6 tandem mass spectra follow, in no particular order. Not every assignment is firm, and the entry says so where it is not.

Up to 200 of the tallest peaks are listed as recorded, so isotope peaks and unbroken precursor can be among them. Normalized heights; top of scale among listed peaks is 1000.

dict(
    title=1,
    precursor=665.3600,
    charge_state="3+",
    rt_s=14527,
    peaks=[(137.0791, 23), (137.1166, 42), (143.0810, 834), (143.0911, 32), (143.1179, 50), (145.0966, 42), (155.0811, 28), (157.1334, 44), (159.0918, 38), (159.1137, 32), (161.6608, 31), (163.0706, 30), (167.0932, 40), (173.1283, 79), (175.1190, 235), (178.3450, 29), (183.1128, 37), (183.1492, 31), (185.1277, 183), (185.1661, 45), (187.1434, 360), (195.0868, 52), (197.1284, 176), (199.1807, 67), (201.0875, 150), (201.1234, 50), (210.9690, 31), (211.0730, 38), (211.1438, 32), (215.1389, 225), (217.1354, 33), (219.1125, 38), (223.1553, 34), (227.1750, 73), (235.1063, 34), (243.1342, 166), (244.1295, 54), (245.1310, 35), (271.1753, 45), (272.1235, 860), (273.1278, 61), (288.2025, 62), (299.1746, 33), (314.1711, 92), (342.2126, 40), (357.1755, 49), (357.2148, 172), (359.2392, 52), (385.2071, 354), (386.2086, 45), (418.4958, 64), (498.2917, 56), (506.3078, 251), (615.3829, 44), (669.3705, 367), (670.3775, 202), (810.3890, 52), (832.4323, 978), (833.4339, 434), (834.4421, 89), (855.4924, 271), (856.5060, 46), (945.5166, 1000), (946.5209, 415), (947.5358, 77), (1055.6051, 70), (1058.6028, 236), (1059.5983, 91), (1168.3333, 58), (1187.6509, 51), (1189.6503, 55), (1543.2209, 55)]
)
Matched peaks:
175.12,y1 +R
288.20,y2 +L
359.24,y3 +A
506.31,y4 +F
669.37,y5 +Y
832.43,y6 +Y
945.52,y7 +L
1058.60,y8 +I
1187.65,y9 +E
271.18,y2-17
342.21,y3-17
272.12,AAE internal
314.17,AEI internal
385.21,AAEI internal
273.13,AAE internal iso1
386.21,AAEI internal iso1
670.38,y5 iso1
833.43,y6 iso1
834.44,y6 iso2
946.52,y7 iso1
1059.60,y8 iso1
Leading candidate: (+42.01)-ESHLRAAEILYYFALR
Certainty: 0.90

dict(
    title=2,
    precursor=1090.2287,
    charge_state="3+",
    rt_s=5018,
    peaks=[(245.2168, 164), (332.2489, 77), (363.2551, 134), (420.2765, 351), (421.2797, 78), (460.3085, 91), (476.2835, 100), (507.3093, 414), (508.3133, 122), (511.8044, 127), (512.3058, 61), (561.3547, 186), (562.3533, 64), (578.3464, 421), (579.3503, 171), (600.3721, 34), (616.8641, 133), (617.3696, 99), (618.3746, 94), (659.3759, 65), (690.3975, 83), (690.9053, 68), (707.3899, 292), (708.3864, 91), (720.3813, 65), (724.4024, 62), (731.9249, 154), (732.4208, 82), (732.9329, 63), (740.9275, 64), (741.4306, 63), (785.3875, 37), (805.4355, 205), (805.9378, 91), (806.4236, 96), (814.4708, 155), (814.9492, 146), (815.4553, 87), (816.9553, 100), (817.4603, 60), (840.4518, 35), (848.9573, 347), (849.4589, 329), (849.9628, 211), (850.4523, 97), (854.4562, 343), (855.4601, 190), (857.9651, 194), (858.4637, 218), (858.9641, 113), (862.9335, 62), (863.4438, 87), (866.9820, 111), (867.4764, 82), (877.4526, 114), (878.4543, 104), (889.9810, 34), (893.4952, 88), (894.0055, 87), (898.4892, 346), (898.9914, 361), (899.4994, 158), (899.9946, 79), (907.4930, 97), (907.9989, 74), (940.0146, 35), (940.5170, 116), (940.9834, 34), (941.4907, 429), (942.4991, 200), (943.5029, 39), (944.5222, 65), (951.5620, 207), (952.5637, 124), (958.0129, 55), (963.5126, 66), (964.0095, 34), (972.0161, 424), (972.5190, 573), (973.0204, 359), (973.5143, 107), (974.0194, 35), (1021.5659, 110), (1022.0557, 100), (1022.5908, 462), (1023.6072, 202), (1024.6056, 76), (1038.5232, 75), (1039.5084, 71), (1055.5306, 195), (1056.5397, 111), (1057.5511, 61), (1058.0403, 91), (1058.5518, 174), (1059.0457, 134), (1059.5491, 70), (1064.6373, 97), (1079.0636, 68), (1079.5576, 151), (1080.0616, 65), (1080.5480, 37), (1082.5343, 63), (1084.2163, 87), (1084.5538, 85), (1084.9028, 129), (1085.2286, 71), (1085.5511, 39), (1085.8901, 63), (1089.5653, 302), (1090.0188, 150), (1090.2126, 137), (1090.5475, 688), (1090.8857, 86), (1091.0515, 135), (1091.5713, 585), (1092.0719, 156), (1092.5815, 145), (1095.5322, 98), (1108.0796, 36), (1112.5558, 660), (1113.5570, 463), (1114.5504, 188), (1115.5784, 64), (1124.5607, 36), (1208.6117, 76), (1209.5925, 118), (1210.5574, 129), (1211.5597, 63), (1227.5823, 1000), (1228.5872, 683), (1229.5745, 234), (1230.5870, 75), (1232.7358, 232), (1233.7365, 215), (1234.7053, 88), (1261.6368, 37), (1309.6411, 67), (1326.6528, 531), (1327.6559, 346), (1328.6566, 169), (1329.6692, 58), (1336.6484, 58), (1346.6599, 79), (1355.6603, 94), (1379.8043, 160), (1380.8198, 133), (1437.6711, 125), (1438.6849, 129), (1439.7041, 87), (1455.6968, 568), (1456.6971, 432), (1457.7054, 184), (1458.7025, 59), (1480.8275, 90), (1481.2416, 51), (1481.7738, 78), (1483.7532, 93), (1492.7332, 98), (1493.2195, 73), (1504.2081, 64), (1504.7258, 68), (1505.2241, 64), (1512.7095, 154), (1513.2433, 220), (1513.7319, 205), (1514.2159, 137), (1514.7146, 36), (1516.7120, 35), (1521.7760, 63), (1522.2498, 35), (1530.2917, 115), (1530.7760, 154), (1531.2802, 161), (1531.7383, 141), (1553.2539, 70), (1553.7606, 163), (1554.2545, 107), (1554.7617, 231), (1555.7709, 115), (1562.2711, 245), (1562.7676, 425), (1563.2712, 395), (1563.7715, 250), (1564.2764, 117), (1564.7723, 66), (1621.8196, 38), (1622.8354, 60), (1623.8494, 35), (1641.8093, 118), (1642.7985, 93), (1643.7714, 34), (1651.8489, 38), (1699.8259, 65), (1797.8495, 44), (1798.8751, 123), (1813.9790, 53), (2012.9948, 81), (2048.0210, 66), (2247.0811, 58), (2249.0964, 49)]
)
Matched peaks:
814.47,y8
616.86,y12^2
690.40,y13^2 +F
805.44,y15^2 +MV
848.96,y16^2 +S
898.49,y17^2 +V
2247.08,b21
840.45,y16-17^2
889.98,y17-17^2
1227.58,b12-18
1326.65,b13-18
1455.70,b14-18
1554.76,b15-18
1641.81,b16-18
1504.21,b29-17^2
1084.22,parent-18^3
617.37,y12^2 iso1
690.91,y13^2 iso1
805.94,y15^2 iso1
849.46,y16^2 iso1
849.96,y16^2 iso2
898.99,y17^2 iso1
899.50,y17^2 iso2
899.99,y17^2 iso3
1084.55,parent-18^3 iso1
1228.59,b12-18 iso1
1327.66,b13-18 iso1
1328.66,b13-18 iso2
1329.67,b13-18 iso3
1456.70,b14-18 iso1
1457.71,b14-18 iso2
1458.70,b14-18 iso3
1555.77,b15-18 iso1
Leading candidate: (+43.01)-KTPGSGEFVQGNVEVSMVFLPAHVPGTQSLL
Certainty: 0.60

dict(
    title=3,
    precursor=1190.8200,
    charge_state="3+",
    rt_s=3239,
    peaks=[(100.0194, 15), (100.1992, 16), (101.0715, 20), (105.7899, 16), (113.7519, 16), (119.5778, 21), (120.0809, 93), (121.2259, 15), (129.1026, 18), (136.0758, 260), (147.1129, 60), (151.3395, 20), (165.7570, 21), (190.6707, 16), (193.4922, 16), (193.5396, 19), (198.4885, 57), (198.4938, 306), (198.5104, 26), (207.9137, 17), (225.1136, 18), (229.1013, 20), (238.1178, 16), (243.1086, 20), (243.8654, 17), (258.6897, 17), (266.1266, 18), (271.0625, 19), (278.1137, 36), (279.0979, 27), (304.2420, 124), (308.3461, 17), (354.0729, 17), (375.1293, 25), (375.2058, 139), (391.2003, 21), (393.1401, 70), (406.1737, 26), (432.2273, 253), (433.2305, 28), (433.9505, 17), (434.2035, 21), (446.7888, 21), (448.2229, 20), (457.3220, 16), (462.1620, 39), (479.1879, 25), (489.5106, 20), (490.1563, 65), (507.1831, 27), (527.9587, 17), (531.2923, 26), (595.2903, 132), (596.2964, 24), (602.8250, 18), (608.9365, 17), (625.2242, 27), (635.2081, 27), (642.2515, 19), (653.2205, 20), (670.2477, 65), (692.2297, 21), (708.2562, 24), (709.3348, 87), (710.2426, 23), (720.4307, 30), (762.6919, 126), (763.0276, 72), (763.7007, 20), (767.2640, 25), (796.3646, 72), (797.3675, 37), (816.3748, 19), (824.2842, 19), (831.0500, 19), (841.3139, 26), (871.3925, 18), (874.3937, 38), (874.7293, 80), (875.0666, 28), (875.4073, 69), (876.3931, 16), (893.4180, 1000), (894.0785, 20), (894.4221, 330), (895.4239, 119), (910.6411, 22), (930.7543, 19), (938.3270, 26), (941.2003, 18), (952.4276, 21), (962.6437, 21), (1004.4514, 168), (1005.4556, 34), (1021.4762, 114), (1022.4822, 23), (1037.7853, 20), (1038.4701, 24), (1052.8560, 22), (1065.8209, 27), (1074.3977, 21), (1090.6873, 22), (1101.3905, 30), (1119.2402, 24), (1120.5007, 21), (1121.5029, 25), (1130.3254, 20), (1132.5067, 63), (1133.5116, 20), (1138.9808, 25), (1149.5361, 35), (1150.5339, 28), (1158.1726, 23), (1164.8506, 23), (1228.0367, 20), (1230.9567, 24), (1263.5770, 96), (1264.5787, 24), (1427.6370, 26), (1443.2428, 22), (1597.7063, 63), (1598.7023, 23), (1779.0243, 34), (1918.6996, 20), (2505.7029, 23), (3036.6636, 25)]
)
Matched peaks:
147.11,y1 +K
375.21,y3 +PM
432.23,y4 +G
595.29,y5 +Y
709.33,y6 +N
796.36,y7 +S
893.42,y8 +P
1021.48,y9 +Q
1149.54,y10 +Q
1263.58,y11 +N
1597.71,y14 +GNY
278.11,b3 +GGY
393.14,b4 +D
507.18,b5 +N
670.25,b6 +Y
841.31,b9 +GGG
129.10,y1-18
875.41,y8-18
876.39,y8-17
1004.45,y9-17
1132.51,y10-17
375.13,b4-18
490.16,b5-17
653.22,b6-17
710.24,b7-17
767.26,b8-17
824.28,b9-17
938.33,b10-17
1101.39,b11-17
479.19,a5
642.25,a6
229.10,PM internal
243.11,NQ internal
279.10,YD internal
406.17,YNQ internal
101.07,immonium Q
120.08,immonium F
136.08,immonium Y
433.23,y4 iso1
596.30,y5 iso1
797.37,y7 iso1
894.42,y8 iso1
895.42,y8 iso2
1005.46,y9-17 iso1
1022.48,y9 iso1
1133.51,y10-17 iso1
1150.53,y10 iso1
1264.58,y11 iso1
1598.70,y14 iso1
Leading candidate: GGYDNYGGGNYGSGNYNDFGNYNQQPSNYGPMK via the M+1 peak
Certainty: 0.75
Other contenders: GGYDNYGGGNYGSGNYN(+0.98)DFGNYNQQPSNYGPMK (confidence 0.05); GGYDNYGGGNYGSGN(+0.98)YNDFGNYNQQPSNYGPMK (confidence 0.05)

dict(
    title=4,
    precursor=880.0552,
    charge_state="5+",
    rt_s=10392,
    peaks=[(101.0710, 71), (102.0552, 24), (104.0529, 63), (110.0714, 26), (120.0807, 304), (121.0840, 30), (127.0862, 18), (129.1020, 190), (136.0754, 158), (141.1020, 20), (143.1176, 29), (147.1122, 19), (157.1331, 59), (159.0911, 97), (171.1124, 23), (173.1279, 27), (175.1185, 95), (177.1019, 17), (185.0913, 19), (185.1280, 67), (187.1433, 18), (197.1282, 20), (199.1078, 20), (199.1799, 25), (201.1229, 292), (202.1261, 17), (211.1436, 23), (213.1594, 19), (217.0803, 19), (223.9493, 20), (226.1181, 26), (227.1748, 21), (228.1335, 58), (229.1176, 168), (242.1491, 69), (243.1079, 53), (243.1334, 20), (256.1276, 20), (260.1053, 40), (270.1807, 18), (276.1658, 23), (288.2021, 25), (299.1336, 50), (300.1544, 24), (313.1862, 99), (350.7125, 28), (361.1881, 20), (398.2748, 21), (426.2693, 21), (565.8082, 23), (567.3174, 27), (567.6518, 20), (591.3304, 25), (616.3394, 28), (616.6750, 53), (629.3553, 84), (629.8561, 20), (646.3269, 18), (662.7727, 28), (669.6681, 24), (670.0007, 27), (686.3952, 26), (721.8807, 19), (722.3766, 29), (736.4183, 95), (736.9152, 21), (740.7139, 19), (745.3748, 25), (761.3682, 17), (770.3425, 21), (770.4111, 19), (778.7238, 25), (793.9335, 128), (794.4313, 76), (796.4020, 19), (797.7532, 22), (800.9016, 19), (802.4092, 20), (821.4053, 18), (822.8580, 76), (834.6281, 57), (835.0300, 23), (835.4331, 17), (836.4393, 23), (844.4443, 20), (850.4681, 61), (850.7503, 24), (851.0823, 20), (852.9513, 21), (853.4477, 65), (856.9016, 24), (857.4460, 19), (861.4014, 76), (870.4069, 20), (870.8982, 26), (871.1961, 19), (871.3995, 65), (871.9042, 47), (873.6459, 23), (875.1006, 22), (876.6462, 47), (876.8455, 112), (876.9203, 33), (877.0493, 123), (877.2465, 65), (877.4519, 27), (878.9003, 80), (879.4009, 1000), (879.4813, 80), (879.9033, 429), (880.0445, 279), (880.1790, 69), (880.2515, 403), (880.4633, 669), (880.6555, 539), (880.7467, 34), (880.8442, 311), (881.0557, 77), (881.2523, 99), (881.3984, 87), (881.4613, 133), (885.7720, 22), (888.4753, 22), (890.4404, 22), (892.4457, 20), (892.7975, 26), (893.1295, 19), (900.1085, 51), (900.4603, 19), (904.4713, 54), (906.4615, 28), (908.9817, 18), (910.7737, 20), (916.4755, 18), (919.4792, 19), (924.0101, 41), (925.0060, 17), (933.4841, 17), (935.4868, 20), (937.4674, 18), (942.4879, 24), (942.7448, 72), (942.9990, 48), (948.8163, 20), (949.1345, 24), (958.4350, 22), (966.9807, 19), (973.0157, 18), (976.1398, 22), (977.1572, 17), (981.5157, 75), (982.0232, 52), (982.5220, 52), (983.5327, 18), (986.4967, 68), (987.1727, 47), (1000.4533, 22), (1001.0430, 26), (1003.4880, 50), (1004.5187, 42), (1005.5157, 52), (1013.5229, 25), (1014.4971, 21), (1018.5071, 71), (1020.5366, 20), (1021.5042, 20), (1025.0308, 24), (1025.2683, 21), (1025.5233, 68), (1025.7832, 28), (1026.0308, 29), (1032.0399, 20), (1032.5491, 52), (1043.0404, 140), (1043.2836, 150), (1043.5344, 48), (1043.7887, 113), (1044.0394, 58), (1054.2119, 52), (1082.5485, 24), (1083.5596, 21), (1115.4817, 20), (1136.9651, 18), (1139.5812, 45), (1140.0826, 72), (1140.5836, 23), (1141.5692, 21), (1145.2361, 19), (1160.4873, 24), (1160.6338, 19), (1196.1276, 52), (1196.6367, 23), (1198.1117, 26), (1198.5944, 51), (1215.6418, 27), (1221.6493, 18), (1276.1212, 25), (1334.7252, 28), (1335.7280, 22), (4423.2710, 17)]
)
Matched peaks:
350.71,y6^2
629.36,y11^2
736.42,y13^2 +TI
793.93,y14^2 +D
850.47,y15^2 +L
567.32,y15^3
924.01,y16^2 +F
616.34,y16^3
981.52,y17^2 +D
1032.04,y18^2 +T
1139.58,y20^2 +NT
1196.13,y21^2 +L
797.75,y21^3
935.49,y24^3 +EHF
229.12,b2 +DL
300.15,b3 +A
937.47,b9
1003.49,b18^2
778.72,b21^3 +LNT
850.75,b23^3 +TD
973.02,y17-17^2
201.12,a2
876.65,parent-17^5
242.15,LAG internal
101.07,immonium Q
102.06,immonium E
110.07,immonium H
120.08,immonium F
121.08,immonium F iso1
202.13,a2 iso1
567.65,y15^3 iso1
616.68,y16^3 iso1
629.86,y11^2 iso1
736.92,y13^2 iso1
794.43,y14^2 iso1
851.08,b23^3 iso1
876.85,parent-17^5 iso1
877.05,parent-17^5 iso2
877.25,parent-17^5 iso3
982.02,y17^2 iso1
982.52,y17^2 iso2
1140.08,y20^2 iso1
1140.58,y20^2 iso2
1196.64,y21^2 iso1
Leading candidate: DLAGC(+57.02)IHGLSNVKLNEHFLNTTDFLDTIKSNLDRALGRQ
Certainty: 0.90

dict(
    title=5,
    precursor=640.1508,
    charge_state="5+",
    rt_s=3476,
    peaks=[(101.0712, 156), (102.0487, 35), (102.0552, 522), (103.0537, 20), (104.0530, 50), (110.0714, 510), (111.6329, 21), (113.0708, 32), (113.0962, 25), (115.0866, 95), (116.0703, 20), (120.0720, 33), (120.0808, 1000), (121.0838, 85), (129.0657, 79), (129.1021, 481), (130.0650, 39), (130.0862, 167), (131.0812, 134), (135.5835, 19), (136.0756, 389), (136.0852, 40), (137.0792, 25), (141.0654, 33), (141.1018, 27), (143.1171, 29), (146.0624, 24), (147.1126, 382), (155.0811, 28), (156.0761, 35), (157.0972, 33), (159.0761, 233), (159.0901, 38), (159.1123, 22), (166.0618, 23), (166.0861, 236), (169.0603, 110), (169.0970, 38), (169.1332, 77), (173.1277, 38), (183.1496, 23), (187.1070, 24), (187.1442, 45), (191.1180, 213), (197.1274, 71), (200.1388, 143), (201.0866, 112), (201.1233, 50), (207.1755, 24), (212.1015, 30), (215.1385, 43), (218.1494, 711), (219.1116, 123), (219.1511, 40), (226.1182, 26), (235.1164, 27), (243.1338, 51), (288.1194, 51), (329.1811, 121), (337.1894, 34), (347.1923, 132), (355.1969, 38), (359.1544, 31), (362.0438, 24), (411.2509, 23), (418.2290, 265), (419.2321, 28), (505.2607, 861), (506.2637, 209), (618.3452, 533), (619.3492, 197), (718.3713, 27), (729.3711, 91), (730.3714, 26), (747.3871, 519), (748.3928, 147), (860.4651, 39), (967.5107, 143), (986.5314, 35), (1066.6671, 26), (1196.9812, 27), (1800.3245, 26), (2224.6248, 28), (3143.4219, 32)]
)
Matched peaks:
147.11,y1 +K
218.15,y2 +A
347.19,y3 +E
418.23,y4 +A
505.26,y5 +S
618.35,y6 +L
747.39,y7 +E
860.47,y8 +L
288.12,b3 +EGT
129.10,y1-18
130.09,y1-17
200.14,y2-18
201.12,y2-17
329.18,y3-18
729.37,y7-18
169.06,b2-18
967.51,b9-18
102.06,a1
159.08,a2
187.14,TI-28 internal
197.13,TI-18 internal
201.09,AE internal
215.14,TI internal
243.13,LE internal
359.15,SAEA internal
219.15,y2 iso1
419.23,y4 iso1
506.26,y5 iso1
619.35,y6 iso1
730.37,y7-18 iso1
748.39,y7 iso1
Leading candidate: EGTIIRLSDVTRERRNIPETLELSAEAK
Certainty: 0.90

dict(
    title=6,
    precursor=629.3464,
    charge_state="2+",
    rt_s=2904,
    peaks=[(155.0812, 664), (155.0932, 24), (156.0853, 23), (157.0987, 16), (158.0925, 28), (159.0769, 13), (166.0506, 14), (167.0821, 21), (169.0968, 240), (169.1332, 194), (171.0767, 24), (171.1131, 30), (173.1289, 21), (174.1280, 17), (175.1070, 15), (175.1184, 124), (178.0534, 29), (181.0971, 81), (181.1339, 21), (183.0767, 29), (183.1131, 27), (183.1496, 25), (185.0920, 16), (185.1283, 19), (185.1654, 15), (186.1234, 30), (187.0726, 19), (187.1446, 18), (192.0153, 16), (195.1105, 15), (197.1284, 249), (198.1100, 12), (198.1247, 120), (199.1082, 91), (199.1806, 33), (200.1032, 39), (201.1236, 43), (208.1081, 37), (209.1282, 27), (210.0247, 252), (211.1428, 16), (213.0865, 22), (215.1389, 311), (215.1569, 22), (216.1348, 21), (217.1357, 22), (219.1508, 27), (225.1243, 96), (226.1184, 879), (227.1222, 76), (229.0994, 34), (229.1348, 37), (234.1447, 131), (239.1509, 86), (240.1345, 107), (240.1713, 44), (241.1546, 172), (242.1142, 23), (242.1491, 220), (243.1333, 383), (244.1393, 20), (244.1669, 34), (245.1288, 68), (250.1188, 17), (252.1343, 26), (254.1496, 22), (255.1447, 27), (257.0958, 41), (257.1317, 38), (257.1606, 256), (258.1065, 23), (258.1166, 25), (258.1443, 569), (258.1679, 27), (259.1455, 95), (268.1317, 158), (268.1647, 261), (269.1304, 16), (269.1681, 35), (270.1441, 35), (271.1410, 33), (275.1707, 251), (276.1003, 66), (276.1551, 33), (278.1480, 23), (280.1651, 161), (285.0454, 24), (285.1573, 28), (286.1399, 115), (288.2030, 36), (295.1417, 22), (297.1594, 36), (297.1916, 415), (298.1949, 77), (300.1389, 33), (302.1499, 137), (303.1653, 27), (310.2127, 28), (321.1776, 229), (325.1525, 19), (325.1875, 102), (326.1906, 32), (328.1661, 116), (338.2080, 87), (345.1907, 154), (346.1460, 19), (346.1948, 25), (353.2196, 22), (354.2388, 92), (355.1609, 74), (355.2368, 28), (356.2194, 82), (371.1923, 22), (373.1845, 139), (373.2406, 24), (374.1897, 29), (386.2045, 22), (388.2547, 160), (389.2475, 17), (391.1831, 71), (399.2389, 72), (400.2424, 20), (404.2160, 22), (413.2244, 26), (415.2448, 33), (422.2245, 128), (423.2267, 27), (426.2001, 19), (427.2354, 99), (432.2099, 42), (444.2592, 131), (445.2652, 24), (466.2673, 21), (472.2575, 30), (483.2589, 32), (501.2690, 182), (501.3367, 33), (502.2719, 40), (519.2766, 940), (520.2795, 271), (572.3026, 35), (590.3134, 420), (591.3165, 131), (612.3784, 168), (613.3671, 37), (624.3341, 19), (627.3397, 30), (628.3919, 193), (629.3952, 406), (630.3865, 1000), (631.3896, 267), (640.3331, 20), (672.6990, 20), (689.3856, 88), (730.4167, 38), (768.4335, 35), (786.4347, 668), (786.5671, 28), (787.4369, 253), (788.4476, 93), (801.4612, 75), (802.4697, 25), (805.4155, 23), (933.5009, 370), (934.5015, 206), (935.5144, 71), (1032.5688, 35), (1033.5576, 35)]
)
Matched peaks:
234.14,y2 +SK
321.18,y3 +S
422.22,y4 +T
519.28,y5 +P
590.31,y6 +A
689.39,y7 +V
345.19,y7^2
786.43,y8 +P
933.50,y9 +F
1032.57,y10 +V
155.08,b2 +GP
226.12,b3 +A
325.19,b4 +V
472.26,b5 +F
216.13,y2-18
303.17,y3-18
404.22,y4-18
501.27,y5-18
572.30,y6-18
208.11,b3-18
198.12,a3
297.19,a4
444.26,a5
169.10,PA internal
169.13,PV-28 internal
171.11,AV internal
181.10,PT-18 internal
197.13,PV internal
199.11,PT internal
245.13,FP internal
252.13,APT-18 internal
268.16,PAV internal
270.14,APT internal
286.14,PTS internal
466.27,PVAPT internal
156.09,b2 iso1
227.12,b3 iso1
269.17,PAV internal iso1
298.19,a4 iso1
326.19,b4 iso1
423.23,y4 iso1
445.27,a5 iso1
502.27,y5-18 iso1
520.28,y5 iso1
591.32,y6 iso1
787.44,y8 iso1
934.50,y9 iso1
Leading candidate: GPAVFPVAPTSSK
Certainty: 0.99

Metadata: Organism: Homo sapiens. The method of fragmentation was HCD.